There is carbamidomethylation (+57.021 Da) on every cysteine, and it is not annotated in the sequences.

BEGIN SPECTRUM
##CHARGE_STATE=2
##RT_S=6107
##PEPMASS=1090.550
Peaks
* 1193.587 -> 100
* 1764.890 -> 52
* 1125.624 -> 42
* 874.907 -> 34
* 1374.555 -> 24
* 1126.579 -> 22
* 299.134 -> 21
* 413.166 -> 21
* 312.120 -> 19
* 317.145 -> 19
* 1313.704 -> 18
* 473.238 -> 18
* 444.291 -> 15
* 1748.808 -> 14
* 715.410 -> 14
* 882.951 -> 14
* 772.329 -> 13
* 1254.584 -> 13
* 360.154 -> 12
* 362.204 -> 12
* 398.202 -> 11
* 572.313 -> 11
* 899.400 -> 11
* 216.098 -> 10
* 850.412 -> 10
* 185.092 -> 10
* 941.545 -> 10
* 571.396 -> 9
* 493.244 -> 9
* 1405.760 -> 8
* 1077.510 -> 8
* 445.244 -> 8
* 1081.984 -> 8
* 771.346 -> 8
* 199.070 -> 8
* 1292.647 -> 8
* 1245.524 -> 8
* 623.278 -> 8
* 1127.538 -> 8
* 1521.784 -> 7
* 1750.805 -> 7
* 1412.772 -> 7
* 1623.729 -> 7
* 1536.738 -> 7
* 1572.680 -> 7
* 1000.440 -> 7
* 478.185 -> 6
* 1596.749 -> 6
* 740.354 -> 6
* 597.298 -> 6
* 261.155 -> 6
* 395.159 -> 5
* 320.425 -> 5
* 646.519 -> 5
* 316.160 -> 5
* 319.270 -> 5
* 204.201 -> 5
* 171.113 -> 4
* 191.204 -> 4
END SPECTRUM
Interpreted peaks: y4+ (444.291), y7+ (715.410), y11+ (1193.587), y11++ (597.298), y12+ (1292.647), y16+ (1764.890), y16++ (882.951), b2+ (216.098), b3+ (317.145), b2-NH3+ (199.070), b3-H2O+ (299.134), b4-H2O+ (398.202), internal-PFD (360.154), internal-TVPF (445.244), internal-PFDL (473.238)
Peptide call: TNTVPFDLVPHEDGVDVAVR (90%)
PTMs: none | Calculated mass: 2179.0909 Da | Explained intensity: 40% | Backbone bonds with an ion: 7 of 19 | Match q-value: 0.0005 | Protein match: Mitochondrial ubiquitin ligase activator of NFKB 1 (MUL1, Q969V5) | Measured neutral mass: 2179.085 Da | Stretches of unproven order: T1-N2, P5-L8, P10-D13, G14-D16, V17-R20

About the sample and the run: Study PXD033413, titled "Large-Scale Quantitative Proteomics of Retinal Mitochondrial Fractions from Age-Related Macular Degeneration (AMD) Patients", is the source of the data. Species sampled: Homo sapiens. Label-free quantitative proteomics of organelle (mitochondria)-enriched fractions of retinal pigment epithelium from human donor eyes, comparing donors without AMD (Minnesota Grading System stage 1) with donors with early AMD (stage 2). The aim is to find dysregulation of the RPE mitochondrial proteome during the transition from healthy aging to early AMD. Experimental condition: material: retinal pigment epithelium, organelle-enriched fraction; clinical group: early AMD (Minnesota Grading System stage 2). The peptides come from proteins digested with trypsin. For these measurements the instrument was Orbitrap Fusion Lumos.